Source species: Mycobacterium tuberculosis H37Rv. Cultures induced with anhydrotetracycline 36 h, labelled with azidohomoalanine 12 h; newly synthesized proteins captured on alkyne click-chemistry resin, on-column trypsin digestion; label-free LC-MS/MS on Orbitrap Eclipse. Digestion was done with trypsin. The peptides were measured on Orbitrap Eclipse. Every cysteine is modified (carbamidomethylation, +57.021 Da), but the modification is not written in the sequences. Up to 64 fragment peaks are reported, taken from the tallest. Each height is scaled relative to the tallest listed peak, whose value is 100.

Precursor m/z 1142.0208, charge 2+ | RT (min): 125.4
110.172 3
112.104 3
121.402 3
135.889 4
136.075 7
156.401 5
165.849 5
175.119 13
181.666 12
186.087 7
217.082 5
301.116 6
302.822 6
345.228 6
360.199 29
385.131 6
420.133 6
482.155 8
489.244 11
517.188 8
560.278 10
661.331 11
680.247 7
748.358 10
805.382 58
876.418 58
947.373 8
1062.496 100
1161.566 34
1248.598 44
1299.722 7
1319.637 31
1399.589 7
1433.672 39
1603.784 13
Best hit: ANDTDYGLNASVWAGSTAEGQR (very high)
Theoretical neutral mass: 2282.0200 Da
Precursor mass error: +3.1 ppm
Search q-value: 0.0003
Protein match: Putative succinate-semialdehyde dehydrogenase [NADP(+)] 2 (gabD2, P9WNX7)
Residues: 407-428
Observed mass: 2282.027 Da
Residues the ladder does not order: A1-N2, T4-D5, G7-L8, G20-Q21
Labelled peaks:
110.172 3 none
112.104 3 none
121.402 3 none
135.889 4 none
136.075 7 Y immonium
156.401 5 none
165.849 5 none
175.119 13 y1
181.666 12 none
186.087 7 b2
217.082 5 DT internal
301.116 6 b3
302.822 6 none
345.228 6 none
360.199 29 y3
385.131 6 b4-NH3
420.133 6 none
482.155 8 none
489.244 11 y4
517.188 8 b5
560.278 10 y5
661.331 11 y6
680.247 7 b6
748.358 10 y7
805.382 58 y8
876.418 58 y9
947.373 8 b9-NH3
1062.496 100 y10
1161.566 34 y11
1248.598 44 y12
1299.722 7 none
1319.637 31 y13
1399.589 7 none
1433.672 39 y14
1603.784 13 y16